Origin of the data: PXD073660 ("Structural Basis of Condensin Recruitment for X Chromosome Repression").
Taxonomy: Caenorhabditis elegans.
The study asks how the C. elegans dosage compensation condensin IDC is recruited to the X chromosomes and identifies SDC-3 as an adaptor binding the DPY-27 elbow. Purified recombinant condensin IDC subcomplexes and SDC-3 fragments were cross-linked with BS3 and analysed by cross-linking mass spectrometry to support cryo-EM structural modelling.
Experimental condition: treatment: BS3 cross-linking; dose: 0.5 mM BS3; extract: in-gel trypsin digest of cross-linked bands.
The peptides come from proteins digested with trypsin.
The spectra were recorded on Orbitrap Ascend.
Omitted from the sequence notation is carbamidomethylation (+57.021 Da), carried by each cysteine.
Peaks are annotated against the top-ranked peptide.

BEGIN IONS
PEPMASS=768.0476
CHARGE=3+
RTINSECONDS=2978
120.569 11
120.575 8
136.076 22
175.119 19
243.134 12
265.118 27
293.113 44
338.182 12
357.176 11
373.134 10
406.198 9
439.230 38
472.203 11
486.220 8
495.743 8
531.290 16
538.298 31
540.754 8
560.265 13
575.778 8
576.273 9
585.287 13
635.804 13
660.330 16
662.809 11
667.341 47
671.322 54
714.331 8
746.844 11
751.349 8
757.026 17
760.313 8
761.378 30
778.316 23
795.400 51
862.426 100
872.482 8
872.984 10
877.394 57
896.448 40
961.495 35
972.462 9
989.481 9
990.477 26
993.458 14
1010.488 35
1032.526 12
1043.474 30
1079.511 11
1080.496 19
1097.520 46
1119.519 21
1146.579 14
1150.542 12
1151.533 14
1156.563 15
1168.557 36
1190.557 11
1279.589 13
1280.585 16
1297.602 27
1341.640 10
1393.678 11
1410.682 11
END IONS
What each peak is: y1+ 175.119; y4+ 531.290; y5+ 660.330; y6+ 761.378; y7+ 862.426; y8+ 961.495; y9+ 1032.526; y10+ 1146.579; b9+ 1043.474; b10+ 1156.563; b11++ 635.804; b12+ 1341.640; b12++ 671.322; b12-NH3++ 662.809; int(ENI) 357.176; int(ELQD) 486.220
First choice: AENIRDNTELNAVTTELQDR [probable, 90%]
Formula: C93H156N30O38 | Precursor error: +0.6 ppm | Intensity explained: 30% | Bond coverage: 9 of 19 | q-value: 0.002 | From protein: Chromosome condensation protein dpy-27 (dpy-27, P48996) | Taxon: Caenorhabditis elegans | Specificity: one end was not made by the enzyme | Residues whose order the peaks leave open: A1-E9, L17-D19